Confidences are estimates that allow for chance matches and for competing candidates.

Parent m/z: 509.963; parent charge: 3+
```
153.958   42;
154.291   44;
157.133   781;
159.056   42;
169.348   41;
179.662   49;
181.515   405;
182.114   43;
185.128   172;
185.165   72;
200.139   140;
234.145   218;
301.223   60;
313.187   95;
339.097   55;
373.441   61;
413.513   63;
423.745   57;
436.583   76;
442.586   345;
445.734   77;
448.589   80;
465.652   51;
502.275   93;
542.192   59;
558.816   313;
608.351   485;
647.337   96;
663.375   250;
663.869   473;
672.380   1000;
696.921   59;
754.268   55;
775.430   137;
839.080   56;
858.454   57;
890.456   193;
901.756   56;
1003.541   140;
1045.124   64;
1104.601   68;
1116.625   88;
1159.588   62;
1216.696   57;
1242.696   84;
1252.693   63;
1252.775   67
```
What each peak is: 234.145 (y2 +SK), 647.337 (y6), 775.430 (y7 +K), 890.456 (y8 +D), 445.734 (y8²⁺), 1003.541 (y9 +L), 502.275 (y9²⁺), 1116.625 (y10 +L), 558.816 (y10²⁺), 608.351 (y11²⁺ +V), 672.380 (y12²⁺ +Q), 448.589 (y12³⁺), 185.128 (b2 +AI), 313.187 (b3 +Q), 663.375 (y12-H2O²⁺), 663.869 (y12-NH3²⁺), 157.133 (a2)
Plausible peptides:
1) AIQVLLDKGVQESK, probability 99%
Formula: C67H118N18O22
Calculated mass: 1526.8668 Da
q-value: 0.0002
From protein: Uridine kinase (CHLRE_16g681850v5, A0A2K3CV13)
Location: 389-402
Species: Chlamydomonas reinhardtii
Measured neutral mass: 1526.867 Da
Order taken from the database: A1-I2, G9-E12, S13-K14

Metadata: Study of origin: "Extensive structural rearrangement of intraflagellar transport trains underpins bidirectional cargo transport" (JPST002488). organism=Chlamydomonas reinhardtii. Experimental condition: strain: CC-4422 (dhc1b-3, mt+); genotype: dhc1b-3 temperature-sensitive dynein-2 heavy chain mutant; material: cilia; treatment: 34 °C for 10 hours, in situ DSSO cross-linking; medium: Tris-acetate-phosphate (TAP); extract: DSSO cross-linked peptides, size exclusion chromatography fraction; fraction: SEC C4. Protein cleavage by trypsin. Note that the instrument was Orbitrap Eclipse.